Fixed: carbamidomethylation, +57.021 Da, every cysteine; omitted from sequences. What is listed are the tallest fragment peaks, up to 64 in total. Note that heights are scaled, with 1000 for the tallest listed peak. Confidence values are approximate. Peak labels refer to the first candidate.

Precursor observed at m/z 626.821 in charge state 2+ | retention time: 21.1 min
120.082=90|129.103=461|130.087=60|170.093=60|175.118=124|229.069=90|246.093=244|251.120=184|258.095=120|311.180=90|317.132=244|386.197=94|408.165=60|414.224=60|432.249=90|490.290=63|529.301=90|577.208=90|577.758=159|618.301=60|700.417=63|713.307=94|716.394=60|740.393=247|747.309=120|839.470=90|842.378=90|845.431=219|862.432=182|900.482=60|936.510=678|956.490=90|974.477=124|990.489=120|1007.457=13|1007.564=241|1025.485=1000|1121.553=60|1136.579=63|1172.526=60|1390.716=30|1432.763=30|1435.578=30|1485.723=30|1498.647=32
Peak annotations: 432.249: y4 | 529.301: y5 +P | 740.393: y7 +NP | 839.470: y8 +V | 936.510: y9 +P | 1007.564: y10 +A | 246.093: b2 +NM | 317.132: b3 +A | 129.103: y1-H2O | 130.087: y1-NH3 | 229.069: b2-NH3 | 618.301: parent-NH3^2+
Putative IDs: {"NMAPVNPPSPTK": "99%"}
Modified residues: none
Formula: C54H89N15O17S
Theoretical neutral mass: 1251.6282 Da
Intensity explained: 41%
Backbone bonds with an ion: 6 of 11
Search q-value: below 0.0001
Order taken from the database: N1-M2, N6-P7, S9-K12

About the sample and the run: Taxon: Cyprinus carpio. The sample: material: skin mucus; treatment: Ichthyophthirius multifiliis exposure by cohabitation; time: 1 day post-exposure; group: exposed 1 day. Proteins were digested with trypsin. Run on TripleTOF 5600.